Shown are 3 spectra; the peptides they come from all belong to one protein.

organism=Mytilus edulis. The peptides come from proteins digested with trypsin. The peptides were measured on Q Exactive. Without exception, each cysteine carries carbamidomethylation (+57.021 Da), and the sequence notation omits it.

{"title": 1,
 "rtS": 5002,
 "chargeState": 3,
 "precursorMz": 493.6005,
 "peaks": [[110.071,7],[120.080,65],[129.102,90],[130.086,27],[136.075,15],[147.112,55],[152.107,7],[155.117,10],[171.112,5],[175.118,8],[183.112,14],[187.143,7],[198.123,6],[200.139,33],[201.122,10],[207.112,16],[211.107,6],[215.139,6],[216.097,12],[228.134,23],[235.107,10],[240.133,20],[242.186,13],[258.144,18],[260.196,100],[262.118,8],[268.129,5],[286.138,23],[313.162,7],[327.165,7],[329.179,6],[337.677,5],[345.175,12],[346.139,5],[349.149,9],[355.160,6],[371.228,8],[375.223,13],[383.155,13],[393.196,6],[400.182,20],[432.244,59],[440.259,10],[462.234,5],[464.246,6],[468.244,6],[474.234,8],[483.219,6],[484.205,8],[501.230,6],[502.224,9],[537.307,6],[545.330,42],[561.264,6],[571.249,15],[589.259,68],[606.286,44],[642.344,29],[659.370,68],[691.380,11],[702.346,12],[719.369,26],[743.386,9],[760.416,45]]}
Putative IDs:
* KESFNLTNLGDLK, probability 0.99
Assignments:
* 147.112 = y1+
* 260.196 = y2+
* 375.223 = y3+
* 432.244 = y4+
* 545.330 = y5+
* 659.370 = y6+
* 760.416 = y7+
* 258.144 = b2+
* 345.175 = b3+
* 606.286 = b5+
* 719.369 = b6+
* 129.102 = y1-H2O+
* 130.086 = y1-NH3+
* 242.186 = y2-H2O+
* 642.344 = y6-NH3+
* 743.386 = y7-NH3+
* 240.133 = b2-H2O+
* 327.165 = b3-H2O+
* 474.234 = b4-H2O+
* 589.259 = b5-NH3+
* 702.346 = b6-NH3+
* 691.380 = a6+
* 171.112 = int. LG
* 187.143 = int. LT-CO
* 200.139 = int. NL-CO
* 207.112 = int. SF-CO
* 215.139 = int. LT
* 216.097 = int. TN
* 228.134 = int. NL
* 235.107 = int. SF
* 262.118 = int. FN
* 286.138 = int. LGD
* 329.179 = int. NLT
* 349.149 = int. SFN
* 400.182 = int. NLGD
* 462.234 = int. SFNL
* 120.080 = imm. F

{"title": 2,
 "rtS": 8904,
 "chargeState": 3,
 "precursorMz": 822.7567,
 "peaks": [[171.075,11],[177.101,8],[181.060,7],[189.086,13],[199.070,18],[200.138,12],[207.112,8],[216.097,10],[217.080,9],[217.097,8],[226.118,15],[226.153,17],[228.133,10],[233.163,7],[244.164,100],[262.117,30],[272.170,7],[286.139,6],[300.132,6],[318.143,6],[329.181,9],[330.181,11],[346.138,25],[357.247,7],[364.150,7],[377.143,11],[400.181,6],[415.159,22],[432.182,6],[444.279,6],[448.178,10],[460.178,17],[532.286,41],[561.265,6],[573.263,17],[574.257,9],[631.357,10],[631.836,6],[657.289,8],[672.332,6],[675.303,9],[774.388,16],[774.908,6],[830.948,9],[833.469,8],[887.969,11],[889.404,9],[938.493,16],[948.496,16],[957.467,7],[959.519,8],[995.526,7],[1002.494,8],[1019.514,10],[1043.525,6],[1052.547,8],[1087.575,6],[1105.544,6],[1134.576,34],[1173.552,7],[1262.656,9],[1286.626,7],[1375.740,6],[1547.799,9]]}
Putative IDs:
* ESFNLTNLGDLKWDELFSIPK, probability 0.99
Assignments:
* 244.164 = y2+
* 357.247 = y3+
* 444.279 = y4+
* 833.469 = y7+
* 948.496 = y8+
* 1134.576 = y9+
* 1262.656 = y10+
* 631.836 = y10++
* 1375.740 = y11+
* 1547.799 = y13+
* 830.948 = y14++
* 887.969 = y15++
* 938.493 = y16++
* 217.080 = b2+
* 364.150 = b3+
* 226.153 = y2-H2O+
* 1043.525 = y18-NH3++
* 199.070 = b2-H2O+
* 346.138 = b3-H2O+
* 460.178 = b4-H2O+
* 573.263 = b5-H2O+
* 574.257 = b5-NH3+
* 675.303 = b6-NH3+
* 189.086 = a2+
* 200.138 = int. NL-CO
* 216.097 = int. TN
* 228.133 = int. NL
* 262.117 = int. FN
* 286.139 = int. LGD
* 329.181 = int. NLT
* 400.181 = int. NLGD

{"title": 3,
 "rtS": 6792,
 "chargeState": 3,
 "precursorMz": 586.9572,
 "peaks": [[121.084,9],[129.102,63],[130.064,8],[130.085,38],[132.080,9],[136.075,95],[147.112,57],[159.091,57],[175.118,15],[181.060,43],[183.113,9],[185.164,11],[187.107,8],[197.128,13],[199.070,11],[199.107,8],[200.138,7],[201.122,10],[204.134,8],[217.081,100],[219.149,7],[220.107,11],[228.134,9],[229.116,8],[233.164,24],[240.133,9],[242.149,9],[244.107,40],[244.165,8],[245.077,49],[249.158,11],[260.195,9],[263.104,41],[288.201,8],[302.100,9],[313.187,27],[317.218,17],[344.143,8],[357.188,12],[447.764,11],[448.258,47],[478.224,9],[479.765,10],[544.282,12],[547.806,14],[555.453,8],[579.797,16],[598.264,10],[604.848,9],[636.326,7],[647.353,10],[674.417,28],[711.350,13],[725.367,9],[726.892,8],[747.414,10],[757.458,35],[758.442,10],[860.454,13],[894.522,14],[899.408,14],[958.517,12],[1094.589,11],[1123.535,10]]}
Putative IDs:
* DEGWLAEHM[Oxidation]LIMGLK, probability 0.99
Assignments:
* 147.112 = y1+
* 260.195 = y2+
* 317.218 = y3+
* 448.258 = y4+
* 674.417 = y6+
* 958.517 = y8+
* 479.765 = y8++
* 544.282 = y9++
* 579.797 = y10++
* 245.077 = b2+
* 302.100 = b3+
* 129.102 = y1-H2O+
* 130.085 = y1-NH3+
* 757.458 = y7-CH4SO+
* 894.522 = y8-CH4SO+
* 447.764 = y8-CH4SO++
* 547.806 = y10-CH4SO++
* 217.081 = a2+
* 357.188 = int. GWL
* 159.091 = imm. W

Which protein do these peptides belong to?
phosphoenolpyruvate carboxykinase (GTP) (MEDL_62370, A0A8S3UYT5).

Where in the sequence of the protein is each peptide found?
DEGWLAEHMLIMGLK (279-293), KESFNLTNLGDLK (584-596), ESFNLTNLGDLKWDELFSIPK (585-605).

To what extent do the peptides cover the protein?
The coverage comes to 37 of 646 residues, or 6%.